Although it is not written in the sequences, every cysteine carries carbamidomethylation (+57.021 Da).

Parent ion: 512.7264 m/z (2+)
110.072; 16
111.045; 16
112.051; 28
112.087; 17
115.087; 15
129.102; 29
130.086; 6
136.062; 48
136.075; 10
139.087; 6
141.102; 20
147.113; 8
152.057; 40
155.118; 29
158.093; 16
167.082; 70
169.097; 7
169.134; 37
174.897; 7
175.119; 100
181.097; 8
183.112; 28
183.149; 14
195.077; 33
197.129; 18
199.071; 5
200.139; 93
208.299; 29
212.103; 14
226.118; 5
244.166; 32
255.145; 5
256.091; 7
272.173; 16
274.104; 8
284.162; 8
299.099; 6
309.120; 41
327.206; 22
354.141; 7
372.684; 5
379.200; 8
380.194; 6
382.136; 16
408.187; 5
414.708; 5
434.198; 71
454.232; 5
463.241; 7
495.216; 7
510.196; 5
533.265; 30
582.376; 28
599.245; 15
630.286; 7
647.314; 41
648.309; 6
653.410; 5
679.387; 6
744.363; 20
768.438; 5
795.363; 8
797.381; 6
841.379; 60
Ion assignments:
| m/z | ion |
|---|---|
| 175.119 | y1 +R |
| 434.198 | y4 +GSD |
| 533.265 | y5 +V |
| 647.314 | y6 +N |
| 744.363 | y7 +P |
| 372.684 | y7++ |
| 158.093 | y1-NH3 |
| 630.286 | y6-NH3 |
| 183.112 | b2-H3PO4 |
| 112.087 | immonium R-NH3 |
Match: LS(ph)PNVGSDR
Estimated confidence: 0.99
Modifications: phosphorylation on S2
Chemical formula: C38H66N13O18P
Calculated monoisotopic mass: 1023.4386 Da
Share of listed intensity explained: 26%
Bond coverage: 5 of 8
Protein: Ran-specific GTPase-activating protein 1 (NCU00443, U9W553)
Protein's organism: Neurospora crassa
Neutral mass: 1023.438 Da

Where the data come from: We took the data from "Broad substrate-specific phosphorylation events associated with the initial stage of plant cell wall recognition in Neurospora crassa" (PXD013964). Sample species: Neurospora crassa. Sample conditions: strain: FGSC 2489; genotype: wild type; medium: Vogel's salts, pre-grown on 2% sucrose; treatment: cellobiose; dose: 0.5%; time: 2 minute; extract: IMAC phosphopeptide enrichment. Digestion: trypsin. Acquired on Q Exactive.